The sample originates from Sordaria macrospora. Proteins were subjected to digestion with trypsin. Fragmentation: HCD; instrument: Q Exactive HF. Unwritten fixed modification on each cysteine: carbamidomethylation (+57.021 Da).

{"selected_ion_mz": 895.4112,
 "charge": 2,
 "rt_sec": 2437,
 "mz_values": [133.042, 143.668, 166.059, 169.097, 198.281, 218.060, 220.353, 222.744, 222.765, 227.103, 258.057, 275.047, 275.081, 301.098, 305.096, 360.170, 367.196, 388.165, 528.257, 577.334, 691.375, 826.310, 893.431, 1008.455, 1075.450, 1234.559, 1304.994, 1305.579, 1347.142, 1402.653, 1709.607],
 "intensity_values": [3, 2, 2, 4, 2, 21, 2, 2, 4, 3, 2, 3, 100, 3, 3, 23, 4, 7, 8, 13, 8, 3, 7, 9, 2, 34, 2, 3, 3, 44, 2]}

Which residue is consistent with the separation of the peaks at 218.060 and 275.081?
The interval measures 57.021 and matches glycine (G), residue mass 57.021.

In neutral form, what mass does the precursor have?
The m/z less the proton mass (1.00728), all multiplied by 2, is 1788.808 Da.

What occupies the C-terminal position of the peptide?
K, lysine.

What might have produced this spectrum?
CGGLPAPEDSDNPLGYK
Certainty: firm, 99%

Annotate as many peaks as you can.
367.196 y_3 | 577.334 y_5 | 691.375 y_6 | 893.431 y_8 | 1008.455 y_9 | 1234.559 y_11 | 1305.579 y_12 | 1402.653 y_13 | 218.060 b_2 | 275.081 b_3 | 388.165 b_4 | 133.042 a_1 | 360.170 a_4 | 169.097 int. PA | 227.103 int. PE

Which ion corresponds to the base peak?
m/z 275.081 corresponds to b_3, i.e. the first 3 residues (CGG), charge 1+.

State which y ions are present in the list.
y3, y5, y6, y8, y9, y11, y12 and y13.

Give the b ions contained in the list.
b2, b3 and b4.